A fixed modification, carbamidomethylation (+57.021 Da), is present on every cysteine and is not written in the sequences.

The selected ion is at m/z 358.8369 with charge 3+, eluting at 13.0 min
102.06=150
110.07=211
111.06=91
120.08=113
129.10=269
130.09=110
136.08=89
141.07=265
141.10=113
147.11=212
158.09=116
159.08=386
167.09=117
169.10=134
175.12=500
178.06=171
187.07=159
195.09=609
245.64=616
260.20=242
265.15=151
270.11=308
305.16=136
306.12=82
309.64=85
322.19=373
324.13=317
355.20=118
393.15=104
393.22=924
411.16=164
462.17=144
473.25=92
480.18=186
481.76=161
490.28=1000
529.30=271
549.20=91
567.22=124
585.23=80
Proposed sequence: GHESSSPAFR
Probability: 0.99
Chemical formula: C45H67N15O16
Share of listed intensity explained: 65%
Residues the ladder does not order: G1-H2
Marked peaks: [(102.06, "immonium E"), (110.07, "immonium H"), (120.08, "immonium F"), (141.10, "PA-CO internal"), (158.09, "y1-NH3"), (167.09, "a2"), (169.10, "PA internal"), (175.12, "y1"), (195.09, "b2"), (245.64, "y4++"), (305.16, "y2-NH3"), (306.12, "b3-H2O"), (322.19, "y2"), (324.13, "b3"), (393.15, "b4-H2O"), (393.22, "y3"), (411.16, "b4"), (473.25, "y4-NH3"), (480.18, "b5-H2O"), (490.28, "y4"), (567.22, "b6-H2O"), (585.23, "b6")]

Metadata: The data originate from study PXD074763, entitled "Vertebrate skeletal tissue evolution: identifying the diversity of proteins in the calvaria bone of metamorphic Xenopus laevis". The biological material was derived from Xenopus laevis. Sample conditions: material: calvaria bone (frontoparietal); time: stage NF60 (metamorphic tadpole). The protease used was trypsin. Instrument: Q Exactive HF-X (fragmentation by HCD).